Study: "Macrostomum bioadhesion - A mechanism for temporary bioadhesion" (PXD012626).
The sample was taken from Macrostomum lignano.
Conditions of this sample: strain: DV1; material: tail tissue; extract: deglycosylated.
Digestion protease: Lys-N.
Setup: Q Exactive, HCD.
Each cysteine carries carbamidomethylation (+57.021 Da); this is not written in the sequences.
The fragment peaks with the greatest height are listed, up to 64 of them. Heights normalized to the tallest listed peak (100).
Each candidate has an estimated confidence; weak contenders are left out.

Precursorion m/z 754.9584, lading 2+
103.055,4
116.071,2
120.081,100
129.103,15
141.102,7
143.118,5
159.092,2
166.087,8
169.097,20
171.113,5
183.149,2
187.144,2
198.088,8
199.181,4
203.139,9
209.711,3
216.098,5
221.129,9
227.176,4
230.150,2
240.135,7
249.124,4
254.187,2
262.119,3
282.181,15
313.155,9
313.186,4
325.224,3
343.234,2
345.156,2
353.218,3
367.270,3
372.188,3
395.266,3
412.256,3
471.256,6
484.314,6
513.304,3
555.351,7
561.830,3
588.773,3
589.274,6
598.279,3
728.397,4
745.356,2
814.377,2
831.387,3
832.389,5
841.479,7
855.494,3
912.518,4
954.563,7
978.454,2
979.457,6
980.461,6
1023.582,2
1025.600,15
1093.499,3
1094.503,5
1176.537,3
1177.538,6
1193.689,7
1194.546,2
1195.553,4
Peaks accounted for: [(282.181, "int IAP"), (1025.600, "b10"), (203.139, "y2"), (841.479, "b8"), (555.351, "y6"), (954.563, "b9"), (240.135, "b3-H2O"), (1193.689, "b12"), (484.314, "y5"), (471.256, "b5"), (143.118, "a2"), (171.113, "b2"), (728.397, "b7"), (395.266, "int IIAP"), (513.304, "b10++"), (561.830, "b11++"), (353.218, "int IAPA"), (372.188, "b4"), (230.150, "a3")]
Ranked matches: {"AVSNVKEIIAPALLA": "99%"}
Modifications: none; Formula: C69H121N17O20; Monoisotopic mass: 1507.8974 Da; Precursor error: +3.2 ppm; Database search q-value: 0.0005; Observed mass: 1507.902 Da; Cleavage: one end was not made by the enzyme